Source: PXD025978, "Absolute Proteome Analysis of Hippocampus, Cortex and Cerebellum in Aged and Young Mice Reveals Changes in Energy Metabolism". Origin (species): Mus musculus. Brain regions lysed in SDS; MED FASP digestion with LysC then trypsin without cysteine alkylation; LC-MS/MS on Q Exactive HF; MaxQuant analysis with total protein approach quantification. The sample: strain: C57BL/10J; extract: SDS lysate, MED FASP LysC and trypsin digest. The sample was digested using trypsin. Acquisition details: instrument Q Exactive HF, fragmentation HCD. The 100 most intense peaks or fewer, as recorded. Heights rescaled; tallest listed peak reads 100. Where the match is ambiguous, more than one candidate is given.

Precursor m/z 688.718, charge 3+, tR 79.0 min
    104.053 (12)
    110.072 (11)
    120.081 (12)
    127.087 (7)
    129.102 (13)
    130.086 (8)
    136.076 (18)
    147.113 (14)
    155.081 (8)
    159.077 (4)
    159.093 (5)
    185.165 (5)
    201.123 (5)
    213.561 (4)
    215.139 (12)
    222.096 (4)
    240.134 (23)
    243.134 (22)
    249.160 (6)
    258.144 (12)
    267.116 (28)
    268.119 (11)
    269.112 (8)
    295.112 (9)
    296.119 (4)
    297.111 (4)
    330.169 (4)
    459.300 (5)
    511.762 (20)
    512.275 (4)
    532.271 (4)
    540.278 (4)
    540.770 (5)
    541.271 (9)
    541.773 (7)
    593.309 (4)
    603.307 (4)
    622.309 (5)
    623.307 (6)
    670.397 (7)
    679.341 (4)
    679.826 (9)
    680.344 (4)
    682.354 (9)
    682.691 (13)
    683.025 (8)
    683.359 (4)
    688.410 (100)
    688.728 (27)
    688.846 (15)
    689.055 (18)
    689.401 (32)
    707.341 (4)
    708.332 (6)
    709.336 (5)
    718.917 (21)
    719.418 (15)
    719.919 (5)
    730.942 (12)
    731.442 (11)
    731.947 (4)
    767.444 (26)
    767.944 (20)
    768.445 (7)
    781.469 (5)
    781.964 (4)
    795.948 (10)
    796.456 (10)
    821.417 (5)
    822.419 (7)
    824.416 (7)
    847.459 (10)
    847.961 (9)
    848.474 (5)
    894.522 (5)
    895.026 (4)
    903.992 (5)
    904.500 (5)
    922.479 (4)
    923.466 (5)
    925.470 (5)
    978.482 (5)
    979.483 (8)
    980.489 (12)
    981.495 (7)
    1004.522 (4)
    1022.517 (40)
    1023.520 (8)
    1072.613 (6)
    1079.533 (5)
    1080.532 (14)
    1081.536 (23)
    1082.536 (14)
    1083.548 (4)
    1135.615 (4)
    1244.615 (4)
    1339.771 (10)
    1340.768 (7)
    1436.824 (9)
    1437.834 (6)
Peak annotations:
147.113 → y1
459.300 → y4
1072.613 → y10
1339.771 → y13
670.397 → y13++
1436.824 → y14
718.917 → y14++
767.444 → y15++
795.948 → y16++
847.459 → y17++
903.992 → y18++
159.077 → b2
258.144 → b3
822.419 → b9
129.102 → y1-H2O
130.086 → y1-NH3
240.134 → b3-H2O
719.418 → y14++ M+1
719.919 → y14++ M+2
767.944 → y15++ M+1
768.445 → y15++ M+2
796.456 → y16++ M+1
847.961 → y17++ M+1
904.500 → y18++ M+1
1340.768 → y13 M+1
1437.834 → y14 M+1
Putative IDs:
#1 GTVLCGPPPAVENASLVGVRK (99%)
Elemental formula: C90H154N26O27S
Intensity explained: 27%
Cleavages seen: 11 of 20
Organism: Mus musculus
Neutral mass: 2063.132 Da
Stretches of unproven order: G1-T2, A10-V11, E12-V17, G18-R20